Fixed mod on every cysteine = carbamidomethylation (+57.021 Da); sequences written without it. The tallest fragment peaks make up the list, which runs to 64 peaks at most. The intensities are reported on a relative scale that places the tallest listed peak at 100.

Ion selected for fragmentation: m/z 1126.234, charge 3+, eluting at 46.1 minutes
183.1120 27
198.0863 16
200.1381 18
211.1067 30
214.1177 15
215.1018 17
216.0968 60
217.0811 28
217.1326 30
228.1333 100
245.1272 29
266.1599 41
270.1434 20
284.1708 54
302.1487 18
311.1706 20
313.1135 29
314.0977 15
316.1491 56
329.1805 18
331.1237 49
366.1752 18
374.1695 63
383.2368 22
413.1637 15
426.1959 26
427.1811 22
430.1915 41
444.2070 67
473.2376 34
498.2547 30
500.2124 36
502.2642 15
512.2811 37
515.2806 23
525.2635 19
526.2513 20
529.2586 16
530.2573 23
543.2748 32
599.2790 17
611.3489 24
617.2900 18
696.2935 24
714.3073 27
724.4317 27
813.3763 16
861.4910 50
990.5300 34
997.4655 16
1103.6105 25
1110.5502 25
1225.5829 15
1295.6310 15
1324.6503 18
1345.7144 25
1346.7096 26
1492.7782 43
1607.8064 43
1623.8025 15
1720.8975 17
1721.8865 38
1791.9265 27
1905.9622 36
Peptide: LNTDVVNSGPFEVVNALDFNQIEHLVEVHK (confident, 99%)
Molecular formula: C151H234N40O48 | Source protein: NAD-dependent epimerase/dehydratase (Fjoh_1200, A5FKP2) | Organism: Flavobacterium johnsoniae | Order not shown by the fragments: L1-N2, V6-V14, N20-Q21, H29-K30
Labelled peaks: 198.09 is internal NT-H2O, 200.14 is a2, 211.11 is b2-NH3, 214.12 is internal VN, 215.10 is internal DV, 216.10 is internal NT, 217.08 is internal TD, 217.13 is internal PF-CO, 228.13 is b2, 245.13 is internal PF, 266.16 is y2-H2O, 284.17 is y2, 302.15 is internal GPF, 311.17 is b3-H2O, 313.11 is internal NTD-H2O, 316.15 is internal TDV, 329.18 is b3, 331.12 is internal NTD, 366.18 is internal EVH, 374.17 is internal PFE, 383.24 is y3, 426.20 is b4-H2O, 427.18 is b4-NH3, 430.19 is internal NTDV, 444.21 is b4, 473.24 is internal PFEV, 512.28 is y4, 515.28 is a5, 525.26 is b5-H2O, 526.25 is b5-NH3, 543.27 is b5, 611.35 is y5, 724.43 is y6, 861.49 is y7, 990.53 is y8, 1103.61 is y9, 1345.71 is y11, 1346.71 is y11 iso1, 1492.78 is y12, 1607.81 is y13, 1623.80 is y29-NH3++, 1720.90 is y14, 1791.93 is y15, 1905.96 is y16

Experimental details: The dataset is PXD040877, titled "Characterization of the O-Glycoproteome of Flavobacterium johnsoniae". Material from Flavobacterium johnsoniae UW101 was analysed. Conditions of this sample: strain: UW101; material: soluble fraction; extract: SDS-PAGE gel bands, trypsin digest. Digestion protease: trypsin. Data were collected on Orbitrap Fusion Lumos.